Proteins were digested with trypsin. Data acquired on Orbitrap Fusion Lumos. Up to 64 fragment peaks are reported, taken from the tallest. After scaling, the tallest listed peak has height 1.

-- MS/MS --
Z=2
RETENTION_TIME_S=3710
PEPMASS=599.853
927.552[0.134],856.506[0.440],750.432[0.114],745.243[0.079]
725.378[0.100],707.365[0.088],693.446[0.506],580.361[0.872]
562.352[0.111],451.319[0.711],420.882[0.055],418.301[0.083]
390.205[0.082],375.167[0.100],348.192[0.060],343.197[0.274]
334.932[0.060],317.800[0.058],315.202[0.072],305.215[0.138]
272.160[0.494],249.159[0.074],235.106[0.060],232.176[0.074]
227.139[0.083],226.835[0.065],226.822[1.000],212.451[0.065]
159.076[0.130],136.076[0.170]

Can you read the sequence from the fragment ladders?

At charge 2+, a precursor m/z of 599.853 gives a neutral mass of 1197.691 Da.

y series read C-terminus first; origin at water plus a proton (19.018):
y1 451.319: +432.301 = K(+304.21)
y2 580.361: +129.042 = E
y3 693.446: +113.085 = L/I
y4 856.506: +163.060 = Y
y5 927.552: +71.046 = A
Mass difference, last y ion to MH+: 271.15 = a gap (could be D + R, in either order)

b series read N-terminus first; origin at a proton (1.007):
b2 159.076: +158.069 = a gap (could be A + S, or G + T, in either order)
b3 272.160: +113.084 = L/I
b4 343.197: +71.037 = A

Reading, N- to C-terminus: [gap 158.069]LAYLEK[TMTpro] (unresolved stretches are given as masses). Any L could be I.

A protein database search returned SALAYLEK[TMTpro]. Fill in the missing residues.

SA accounts for the 158.069 gap (calc. 158.069).
Whole peptide: calculated 1197.693 Da, measured 1197.691.

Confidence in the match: confident, 99%
Ions assigned:
451.319,y_1
580.361,y_2
693.446,y_3
856.506,y_4
927.552,y_5
159.076,b_2
272.160,b_3
343.197,b_4
562.352,y_2-18
315.202,a_4
235.106,int. AY
348.192,int. LAY
136.076,imm Y
305.215,tag ion